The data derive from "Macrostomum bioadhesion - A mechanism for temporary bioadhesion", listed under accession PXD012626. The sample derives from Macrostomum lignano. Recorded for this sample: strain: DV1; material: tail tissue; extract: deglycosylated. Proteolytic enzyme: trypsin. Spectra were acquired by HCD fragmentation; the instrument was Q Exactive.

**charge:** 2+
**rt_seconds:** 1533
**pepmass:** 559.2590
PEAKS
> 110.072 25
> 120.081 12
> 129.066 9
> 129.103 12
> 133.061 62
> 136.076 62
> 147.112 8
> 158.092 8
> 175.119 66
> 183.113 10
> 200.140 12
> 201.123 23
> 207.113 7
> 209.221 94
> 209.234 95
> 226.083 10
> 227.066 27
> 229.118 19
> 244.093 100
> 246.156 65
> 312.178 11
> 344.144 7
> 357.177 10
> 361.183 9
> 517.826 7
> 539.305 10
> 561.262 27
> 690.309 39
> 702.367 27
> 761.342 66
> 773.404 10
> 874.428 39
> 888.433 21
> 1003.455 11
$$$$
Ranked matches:
1. DQLAEAEDAR (prob. 99%)
Precursor error: -1.1 ppm | Share of listed intensity explained: 46% | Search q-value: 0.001 | Neutral mass: 1116.503 Da | Residues whose order the peaks leave open: D1-Q2, A6-E7
Ions assigned:
175.119  y1
246.156  y2
361.183  y3
561.262  y5
690.309  y6
761.342  y7
874.428  y8
244.093  b2
357.177  b3
158.092  y1-NH3
226.083  b2-H2O
227.066  b2-NH3